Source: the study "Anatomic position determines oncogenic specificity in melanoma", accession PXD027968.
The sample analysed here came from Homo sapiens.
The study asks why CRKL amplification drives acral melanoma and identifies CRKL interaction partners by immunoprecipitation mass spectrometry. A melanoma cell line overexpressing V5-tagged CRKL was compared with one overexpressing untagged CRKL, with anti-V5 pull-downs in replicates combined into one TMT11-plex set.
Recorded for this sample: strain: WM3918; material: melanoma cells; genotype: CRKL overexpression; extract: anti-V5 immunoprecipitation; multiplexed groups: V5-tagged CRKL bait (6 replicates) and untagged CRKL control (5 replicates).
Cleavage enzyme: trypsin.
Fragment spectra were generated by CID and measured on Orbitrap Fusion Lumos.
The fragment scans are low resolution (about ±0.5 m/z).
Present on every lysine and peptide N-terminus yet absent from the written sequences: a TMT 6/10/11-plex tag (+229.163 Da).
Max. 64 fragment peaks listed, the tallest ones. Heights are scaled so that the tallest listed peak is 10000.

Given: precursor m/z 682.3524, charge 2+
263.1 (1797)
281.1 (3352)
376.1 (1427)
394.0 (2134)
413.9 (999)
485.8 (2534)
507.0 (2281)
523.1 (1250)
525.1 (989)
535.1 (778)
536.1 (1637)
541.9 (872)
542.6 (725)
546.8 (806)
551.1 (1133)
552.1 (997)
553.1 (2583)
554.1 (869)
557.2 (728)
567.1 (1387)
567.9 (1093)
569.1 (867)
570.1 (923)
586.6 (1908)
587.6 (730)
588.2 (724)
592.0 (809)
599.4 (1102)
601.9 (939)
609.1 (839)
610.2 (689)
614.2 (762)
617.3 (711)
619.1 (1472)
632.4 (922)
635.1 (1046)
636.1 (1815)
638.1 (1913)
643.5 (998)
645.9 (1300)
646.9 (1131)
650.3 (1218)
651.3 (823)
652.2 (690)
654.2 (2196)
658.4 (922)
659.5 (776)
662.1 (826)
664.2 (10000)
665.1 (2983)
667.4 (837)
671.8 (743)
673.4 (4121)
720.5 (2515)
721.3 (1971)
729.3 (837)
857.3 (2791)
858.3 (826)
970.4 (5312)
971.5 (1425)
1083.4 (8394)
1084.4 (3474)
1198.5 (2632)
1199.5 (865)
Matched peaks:
ion	m/z
y2 +DM(+15.99)	281.1
y3 +L	394.0
y4 +L	507.0
y5 +Q	635.1
b4	614.2
b5 +D	729.3
b6 +Q	857.3
b7 +L	970.4
b8 +L	1083.4
b9 +D	1198.5
y3-H2O	376.1
y5-H2O	617.3
precursor-H2O++	673.4
b6 13C	858.3
b7 13C	971.5
b8 13C	1084.4
b9 13C	1199.5
Interpretation: GVDLDQLLDM(+15.99)
Posterior probability: 99%
Other candidates: nothing close
PTMs: oxidation on M10
Precursor mass error: -0.1 ppm
Protein: Small ribosomal subunit protein uS19 (RPS15, P62841)
Organism: Homo sapiens
Precursor neutral mass: 1362.690 Da
Order not shown by the fragments: G1-L4